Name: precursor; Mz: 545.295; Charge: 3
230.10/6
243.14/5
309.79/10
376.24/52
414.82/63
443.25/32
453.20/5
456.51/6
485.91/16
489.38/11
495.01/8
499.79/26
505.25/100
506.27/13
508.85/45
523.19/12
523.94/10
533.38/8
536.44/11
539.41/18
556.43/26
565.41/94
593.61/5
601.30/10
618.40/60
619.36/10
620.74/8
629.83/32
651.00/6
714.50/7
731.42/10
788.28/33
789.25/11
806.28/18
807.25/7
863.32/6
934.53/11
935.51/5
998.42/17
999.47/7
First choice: EC(cam)QSLRLELEK(tmt)
Match confidence: moderate, 70%
Next best: -
Observed mass: 1632.863 Da
Peaks accounted for:
ion	m/z
b5++ or y3++	309.79
y1+	376.24
b8-H2O++ or y6-H2O++	499.79
y2+ or b4+	505.25
y6++ or b8++	508.85
precursor-H2O+++	539.41
b9-H2O++ or y7-H2O++	556.43
y7++ or b9++	565.41
y3-NH3+ or b5-NH3+	601.30
y3+	618.40
y3+ iso1	619.36
b10-H2O++	620.74
b10++	629.83

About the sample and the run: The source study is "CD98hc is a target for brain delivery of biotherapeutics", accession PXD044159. Sample source (organism): Homo sapiens. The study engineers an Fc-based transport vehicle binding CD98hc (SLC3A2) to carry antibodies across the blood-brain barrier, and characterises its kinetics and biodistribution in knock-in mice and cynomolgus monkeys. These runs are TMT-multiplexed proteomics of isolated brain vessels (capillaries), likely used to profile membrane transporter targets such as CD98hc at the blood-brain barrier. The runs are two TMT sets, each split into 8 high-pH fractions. The proteins underwent trypsin digestion. Acquisition details: instrument Orbitrap Fusion, fragmentation CID. Fragment tolerance: 0.5 m/z.